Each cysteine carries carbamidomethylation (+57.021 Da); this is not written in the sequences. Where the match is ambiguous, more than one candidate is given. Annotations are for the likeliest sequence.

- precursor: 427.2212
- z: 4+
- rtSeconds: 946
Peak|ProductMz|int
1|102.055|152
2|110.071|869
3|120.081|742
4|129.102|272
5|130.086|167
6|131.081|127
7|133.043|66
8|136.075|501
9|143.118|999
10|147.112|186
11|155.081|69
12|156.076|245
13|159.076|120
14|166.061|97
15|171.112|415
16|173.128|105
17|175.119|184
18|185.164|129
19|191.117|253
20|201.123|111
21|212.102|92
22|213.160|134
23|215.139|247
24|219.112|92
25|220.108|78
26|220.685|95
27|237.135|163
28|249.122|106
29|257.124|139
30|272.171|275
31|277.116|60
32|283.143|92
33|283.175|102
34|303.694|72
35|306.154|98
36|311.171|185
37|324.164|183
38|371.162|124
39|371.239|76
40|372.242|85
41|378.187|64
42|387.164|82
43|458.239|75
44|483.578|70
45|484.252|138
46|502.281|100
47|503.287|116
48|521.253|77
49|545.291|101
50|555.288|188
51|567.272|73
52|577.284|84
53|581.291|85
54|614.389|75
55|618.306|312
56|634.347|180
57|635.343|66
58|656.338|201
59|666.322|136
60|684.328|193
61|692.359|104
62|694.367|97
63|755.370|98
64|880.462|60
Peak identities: y1 = 147.112, y5 = 521.253, y6 = 618.306, y7 = 755.370, y7^2+ = 378.187, y13^2+ = 656.338, y14^3+ = 483.578, b2 = 159.076, y1-H2O = 129.102, y1-NH3 = 130.086, a2 = 131.081, internal PGG = 212.102, internal SVH-H2O = 306.154, internal PGGV = 311.171, internal SVH = 324.164, internal PGGVF = 458.239, immonium E = 102.055, immonium H = 110.071, immonium F = 120.081
ID: ASVHPGGVFVHPSGTEK
Certainty: probable
Also possible: none in contention
Modifications: none
Precursor mass error: -1.6 ppm
Explained intensity: 37%
Cleavages seen: 7 of 16
Residues whose order the peaks leave open: A1-S2, P5-V10, S13-E16

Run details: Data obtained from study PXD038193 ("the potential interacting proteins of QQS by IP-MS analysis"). Species of origin: Arabidopsis thaliana. Conditions of this sample: material: anthers; time: flower stage 12-15; genotype: wild type; extract: anti-FLAG immunoprecipitation. Protease for the digest: trypsin. How were the spectra acquired? On LTQ, using HCD.